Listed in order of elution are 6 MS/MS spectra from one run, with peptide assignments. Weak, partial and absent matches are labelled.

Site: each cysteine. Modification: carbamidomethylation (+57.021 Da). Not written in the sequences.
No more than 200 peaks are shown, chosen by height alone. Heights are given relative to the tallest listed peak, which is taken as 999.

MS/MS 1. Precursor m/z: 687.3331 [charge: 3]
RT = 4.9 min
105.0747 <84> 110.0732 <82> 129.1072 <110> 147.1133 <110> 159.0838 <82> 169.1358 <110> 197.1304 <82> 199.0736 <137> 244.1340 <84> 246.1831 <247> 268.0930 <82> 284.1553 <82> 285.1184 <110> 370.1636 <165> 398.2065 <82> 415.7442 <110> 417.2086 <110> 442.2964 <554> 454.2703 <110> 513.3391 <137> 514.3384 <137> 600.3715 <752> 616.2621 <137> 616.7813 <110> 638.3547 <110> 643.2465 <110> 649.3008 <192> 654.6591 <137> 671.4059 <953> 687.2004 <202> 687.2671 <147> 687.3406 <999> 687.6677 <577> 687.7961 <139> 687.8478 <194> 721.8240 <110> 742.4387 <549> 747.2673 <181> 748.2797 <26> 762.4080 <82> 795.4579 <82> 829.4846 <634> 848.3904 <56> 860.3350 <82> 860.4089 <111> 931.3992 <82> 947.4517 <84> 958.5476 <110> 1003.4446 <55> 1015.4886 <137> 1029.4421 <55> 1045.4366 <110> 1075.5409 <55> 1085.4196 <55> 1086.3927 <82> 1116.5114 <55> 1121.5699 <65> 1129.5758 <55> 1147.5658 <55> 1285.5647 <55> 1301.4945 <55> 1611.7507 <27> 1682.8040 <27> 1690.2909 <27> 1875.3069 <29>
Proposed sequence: SQS[Phospho]LNHLANGESAASAPVVK
Confidence in the match: 70%
Lower-ranked matches: S[Phospho]QSLNHLANGESAASAPVVK, 25%
Precursor neutral mass: 2058.977 Da
Peak labels (first sequence):
110.0732	imm H
147.1133	y1
199.0736	b2-NH3
246.1831	y2
285.1184	b3-H3PO4
398.2065	b4-H3PO4
417.2086	b8-H3PO4++
442.2964	y4
513.3391	y5
600.3715	y6
616.2621	b11++
649.3008	b6-H3PO4
654.6591	precursor-H3PO4+++
671.4059	y7
742.4387	y8
747.2673	b6
829.4846	y9
931.3992	b8
947.4517	b9-H3PO4
1045.4366	b9
1085.4196	b10-NH3
1129.5758	y12
1301.4945	b12-NH3

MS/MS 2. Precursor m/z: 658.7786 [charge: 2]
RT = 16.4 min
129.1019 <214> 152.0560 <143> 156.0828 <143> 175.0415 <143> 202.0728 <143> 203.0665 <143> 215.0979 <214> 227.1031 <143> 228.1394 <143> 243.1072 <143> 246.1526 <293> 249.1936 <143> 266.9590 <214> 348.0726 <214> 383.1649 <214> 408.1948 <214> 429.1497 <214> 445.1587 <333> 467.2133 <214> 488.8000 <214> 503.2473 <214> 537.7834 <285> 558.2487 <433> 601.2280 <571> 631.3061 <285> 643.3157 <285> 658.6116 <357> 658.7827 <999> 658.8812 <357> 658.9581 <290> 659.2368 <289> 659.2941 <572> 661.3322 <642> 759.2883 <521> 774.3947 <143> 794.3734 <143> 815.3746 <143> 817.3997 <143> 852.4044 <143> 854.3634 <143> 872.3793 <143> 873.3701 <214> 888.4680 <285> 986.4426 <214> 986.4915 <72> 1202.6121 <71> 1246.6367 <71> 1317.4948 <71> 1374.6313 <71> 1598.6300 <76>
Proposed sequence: DSQNLSATSS[Phospho]AR
Confidence in the match: 80%
Lower-ranked matches: DSQNLSAT[Phospho]SSAR, 10%; DSQNLSATS[Phospho]SAR, 5%
Precursor neutral mass: 1315.543 Da
Peak labels (first sequence):
203.0665	b2
246.1526	y2
445.1587	b4
503.2473	y5-H3PO4
558.2487	b5
601.2280	y5
661.3322	y7-H3PO4
759.2883	y7
774.3947	y8-H3PO4
854.3634	y8-H2O
872.3793	y8
888.4680	y9-H3PO4
986.4426	y9

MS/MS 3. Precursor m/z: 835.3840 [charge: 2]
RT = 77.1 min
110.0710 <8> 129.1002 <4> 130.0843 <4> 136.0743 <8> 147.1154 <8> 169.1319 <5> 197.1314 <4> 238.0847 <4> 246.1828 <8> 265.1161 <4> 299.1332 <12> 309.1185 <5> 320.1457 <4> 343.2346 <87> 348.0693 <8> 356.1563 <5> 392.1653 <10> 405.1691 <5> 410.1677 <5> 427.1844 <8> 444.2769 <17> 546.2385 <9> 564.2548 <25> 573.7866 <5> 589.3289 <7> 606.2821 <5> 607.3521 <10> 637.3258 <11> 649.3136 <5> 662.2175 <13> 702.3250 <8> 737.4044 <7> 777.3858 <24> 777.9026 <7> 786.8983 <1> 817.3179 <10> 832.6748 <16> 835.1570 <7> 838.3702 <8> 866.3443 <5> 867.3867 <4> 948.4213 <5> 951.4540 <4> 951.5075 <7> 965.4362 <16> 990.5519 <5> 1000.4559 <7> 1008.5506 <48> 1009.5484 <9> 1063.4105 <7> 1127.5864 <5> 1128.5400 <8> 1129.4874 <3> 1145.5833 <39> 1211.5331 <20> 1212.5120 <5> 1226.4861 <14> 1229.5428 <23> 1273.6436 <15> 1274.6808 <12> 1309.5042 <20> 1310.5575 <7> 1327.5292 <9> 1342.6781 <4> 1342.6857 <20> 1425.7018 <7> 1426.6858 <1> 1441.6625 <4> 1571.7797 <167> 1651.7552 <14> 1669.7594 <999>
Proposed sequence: TQS[Phospho]GAHGSSAVYTPVK
Confidence in the match: 50%
Lower-ranked matches: T[Phospho]QSGAHGSSAVYTPVK, 35%
Precursor neutral mass: 1668.753 Da
Peak labels (first sequence):
110.0710	imm H
129.1002	y1-H2O
130.0843	y1-NH3
136.0743	imm Y
246.1828	y2
299.1332	b3-H3PO4
343.2346	y3
356.1563	b4-H3PO4
427.1844	b5-H3PO4
444.2769	y4
564.2548	b6-H3PO4
589.3289	y5-H2O
607.3521	y5
637.3258	y13++
662.2175	b6
951.5075	y9
965.4362	b11-H3PO4
1008.5506	y10
1009.5484	y10 iso1
1063.4105	b11
1127.5864	y11-H2O
1128.5400	y11-NH3
1145.5833	y11
1226.4861	b12
1229.5428	b13-H3PO4
1273.6436	y13
1309.5042	b13-H2O
1327.5292	b13
1342.6857	y14-H3PO4

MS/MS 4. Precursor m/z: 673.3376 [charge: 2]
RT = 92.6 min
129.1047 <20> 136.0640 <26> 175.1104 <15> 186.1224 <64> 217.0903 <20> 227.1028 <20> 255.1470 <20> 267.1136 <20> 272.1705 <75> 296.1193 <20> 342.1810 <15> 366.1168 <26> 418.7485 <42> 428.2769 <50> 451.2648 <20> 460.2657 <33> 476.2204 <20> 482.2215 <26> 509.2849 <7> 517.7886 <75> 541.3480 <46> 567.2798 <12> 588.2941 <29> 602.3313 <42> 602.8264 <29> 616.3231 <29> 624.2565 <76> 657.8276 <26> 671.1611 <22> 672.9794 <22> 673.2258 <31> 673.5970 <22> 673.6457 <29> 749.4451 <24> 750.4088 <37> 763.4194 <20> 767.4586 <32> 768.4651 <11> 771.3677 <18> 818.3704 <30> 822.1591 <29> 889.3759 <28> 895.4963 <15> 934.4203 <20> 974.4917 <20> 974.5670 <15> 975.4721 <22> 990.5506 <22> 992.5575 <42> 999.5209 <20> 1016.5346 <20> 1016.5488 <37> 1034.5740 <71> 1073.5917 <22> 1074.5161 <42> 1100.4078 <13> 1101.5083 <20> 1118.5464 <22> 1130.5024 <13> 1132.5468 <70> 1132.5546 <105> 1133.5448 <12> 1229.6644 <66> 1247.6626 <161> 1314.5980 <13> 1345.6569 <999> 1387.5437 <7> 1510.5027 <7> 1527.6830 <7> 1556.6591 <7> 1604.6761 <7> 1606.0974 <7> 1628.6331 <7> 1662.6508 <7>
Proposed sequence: NVPTS[Phospho]PELRPR
Confidence in the match: 95%
Lower-ranked matches: none found
Molecular formula: C54H93N18O20P; Precursor neutral mass: 1344.661 Da
Peak labels:
186.1224	a2
255.1470	y2-NH3
272.1705	y2
418.7485	y7-H3PO4++
428.2769	y3
517.7886	y9-H3PO4++
541.3480	y4
616.3231	y10++
749.4451	y6-H2O
767.4586	y6
768.4651	y6 iso1
1034.5740	y9-H3PO4
1073.5917	b10-H3PO4
1074.5161	b9
1132.5546	y9

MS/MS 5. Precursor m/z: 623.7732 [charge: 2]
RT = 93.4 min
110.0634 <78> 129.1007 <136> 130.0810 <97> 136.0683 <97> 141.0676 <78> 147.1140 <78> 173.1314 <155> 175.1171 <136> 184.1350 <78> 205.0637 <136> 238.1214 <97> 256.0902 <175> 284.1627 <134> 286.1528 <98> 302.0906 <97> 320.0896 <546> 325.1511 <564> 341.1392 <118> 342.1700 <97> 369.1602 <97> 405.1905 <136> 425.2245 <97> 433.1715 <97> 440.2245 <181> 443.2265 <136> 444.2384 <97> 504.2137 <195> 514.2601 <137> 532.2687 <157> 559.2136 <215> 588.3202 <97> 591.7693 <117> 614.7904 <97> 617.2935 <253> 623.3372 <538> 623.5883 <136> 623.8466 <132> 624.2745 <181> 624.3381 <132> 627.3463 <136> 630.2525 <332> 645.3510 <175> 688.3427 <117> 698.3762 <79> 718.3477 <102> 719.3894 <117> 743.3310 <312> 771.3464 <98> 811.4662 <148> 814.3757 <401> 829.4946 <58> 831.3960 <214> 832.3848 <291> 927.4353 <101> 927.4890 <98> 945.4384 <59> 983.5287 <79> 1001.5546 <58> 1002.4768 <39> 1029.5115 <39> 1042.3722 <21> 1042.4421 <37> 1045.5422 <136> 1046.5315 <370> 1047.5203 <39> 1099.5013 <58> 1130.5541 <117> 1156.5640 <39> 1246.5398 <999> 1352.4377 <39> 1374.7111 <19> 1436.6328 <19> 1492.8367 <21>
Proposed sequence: M[Oxidation]GDLALATSS[Phospho]GK
Confidence in the match: 45%
Lower-ranked matches: M[Oxidation]GDLALATS[Phospho]SGK, 30%; M[Oxidation]GDLALAT[Phospho]SSGK, 20%
Precursor neutral mass: 1245.532 Da
Peak labels (first sequence):
129.1007	y1-H2O
141.0676	b2-CH4SO
147.1140	y1
205.0637	b2
320.0896	b3
433.1715	b4
504.2137	b5
532.2687	y6-H3PO4
559.2136	y5
617.2935	b6
624.3381	b7-CH4SO
630.2525	y6
645.3510	y7-H3PO4
688.3427	b7
743.3310	y7
814.3757	y8
829.4946	y9-H3PO4
945.4384	b10-H3PO4
1099.5013	y11
1246.5398	precursor

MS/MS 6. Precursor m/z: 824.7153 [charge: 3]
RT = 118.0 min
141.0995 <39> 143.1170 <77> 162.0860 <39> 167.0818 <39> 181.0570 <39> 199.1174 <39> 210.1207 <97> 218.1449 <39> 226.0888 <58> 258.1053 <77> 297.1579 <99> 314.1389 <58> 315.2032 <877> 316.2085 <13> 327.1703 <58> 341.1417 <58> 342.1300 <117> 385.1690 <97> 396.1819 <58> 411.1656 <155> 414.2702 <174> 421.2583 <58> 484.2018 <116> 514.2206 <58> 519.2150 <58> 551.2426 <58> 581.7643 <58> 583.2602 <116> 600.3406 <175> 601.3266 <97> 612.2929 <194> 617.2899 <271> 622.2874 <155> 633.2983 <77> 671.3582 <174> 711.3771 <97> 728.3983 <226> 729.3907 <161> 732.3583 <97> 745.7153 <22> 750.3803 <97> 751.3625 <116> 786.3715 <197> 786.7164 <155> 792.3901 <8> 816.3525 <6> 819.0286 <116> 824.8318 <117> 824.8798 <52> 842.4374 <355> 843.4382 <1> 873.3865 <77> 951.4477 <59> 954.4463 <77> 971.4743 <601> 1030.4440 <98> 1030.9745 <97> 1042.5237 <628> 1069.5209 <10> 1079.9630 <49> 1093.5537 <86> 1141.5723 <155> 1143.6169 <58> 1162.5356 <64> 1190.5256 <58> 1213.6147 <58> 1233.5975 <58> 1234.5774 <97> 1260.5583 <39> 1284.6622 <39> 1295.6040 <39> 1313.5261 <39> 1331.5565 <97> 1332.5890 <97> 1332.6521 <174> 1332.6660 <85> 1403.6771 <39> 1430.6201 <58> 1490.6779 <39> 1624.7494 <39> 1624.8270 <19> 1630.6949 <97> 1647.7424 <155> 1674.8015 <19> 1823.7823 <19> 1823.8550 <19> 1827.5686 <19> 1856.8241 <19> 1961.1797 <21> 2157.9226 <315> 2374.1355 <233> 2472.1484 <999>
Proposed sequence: AS[Phospho]PPTDAKPEDAAVAENGAADVPAK
Confidence in the match: 70%
Lower-ranked matches: ASPPT[Phospho]DAKPEDAAVAENGAADVPAK, 30%
Precursor neutral mass: 2471.124 Da
Peak labels (first sequence):
315.2032	y3
316.2085	y3 iso1
342.1300	internal PED
385.1690	internal PTDA
414.2702	y4
484.2018	internal PEDAA
551.2426	b6-H3PO4
581.7643	b12-H3PO4++
600.3406	y6
617.2899	b13-H3PO4++
622.2874	b7-H3PO4
711.3771	y8-NH3
728.3983	y8
750.3803	b8-H3PO4
819.0286	precursor-NH3+++
842.4374	y9
843.4382	y9 iso1
954.4463	y10-NH3
971.4743	y10
1042.5237	y11
1141.5723	y12
1162.5356	b12-H3PO4
1233.5975	b13-H3PO4
1313.5261	b13-H2O
1331.5565	b13
1332.6521	b14-H3PO4
1403.6771	b15-H3PO4
1430.6201	b14
1624.7494	y17
1630.6949	b16
2157.9226	b22

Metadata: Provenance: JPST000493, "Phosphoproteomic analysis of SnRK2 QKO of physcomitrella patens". Digestion of the proteins employed trypsin. The instrument used was TripleTOF 5600.